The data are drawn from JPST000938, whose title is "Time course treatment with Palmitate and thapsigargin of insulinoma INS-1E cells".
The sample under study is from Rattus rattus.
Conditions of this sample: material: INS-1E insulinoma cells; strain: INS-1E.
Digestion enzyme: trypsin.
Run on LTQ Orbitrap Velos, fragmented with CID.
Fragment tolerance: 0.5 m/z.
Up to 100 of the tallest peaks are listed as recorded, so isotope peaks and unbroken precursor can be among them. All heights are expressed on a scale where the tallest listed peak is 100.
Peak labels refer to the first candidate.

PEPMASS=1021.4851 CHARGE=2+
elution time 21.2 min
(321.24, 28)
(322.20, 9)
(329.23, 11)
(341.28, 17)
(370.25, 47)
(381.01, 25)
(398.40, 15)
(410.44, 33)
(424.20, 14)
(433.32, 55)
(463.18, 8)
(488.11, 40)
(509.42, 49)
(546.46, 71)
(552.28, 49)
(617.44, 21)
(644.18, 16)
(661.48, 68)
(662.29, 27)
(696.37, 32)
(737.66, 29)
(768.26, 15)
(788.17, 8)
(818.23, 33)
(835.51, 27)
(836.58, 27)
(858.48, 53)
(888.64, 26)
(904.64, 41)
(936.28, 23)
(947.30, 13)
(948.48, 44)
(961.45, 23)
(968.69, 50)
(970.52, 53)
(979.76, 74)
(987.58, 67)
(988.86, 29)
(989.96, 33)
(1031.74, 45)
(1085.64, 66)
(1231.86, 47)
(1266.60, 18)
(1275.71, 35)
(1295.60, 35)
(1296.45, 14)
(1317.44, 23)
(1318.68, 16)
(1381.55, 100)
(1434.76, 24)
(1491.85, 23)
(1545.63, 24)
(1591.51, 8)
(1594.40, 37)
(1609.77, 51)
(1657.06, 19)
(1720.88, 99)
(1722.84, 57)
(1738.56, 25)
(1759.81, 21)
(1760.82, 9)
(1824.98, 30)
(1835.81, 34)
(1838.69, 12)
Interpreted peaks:
mz,ion
1381.55,y13
546.46,b2
661.48,b3
433.32,b1
1609.77,y15
552.28,y4
1031.74,b7
835.51,b5
662.29,b3 M+1
768.26,y6
Sequence: (itraq8)-QIDSSPVGGETDEM(ox)TR
Match probability: 0.90
Calculated monoisotopic mass: 2040.9577 Da
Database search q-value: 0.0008
Measured neutral mass: 2040.956 Da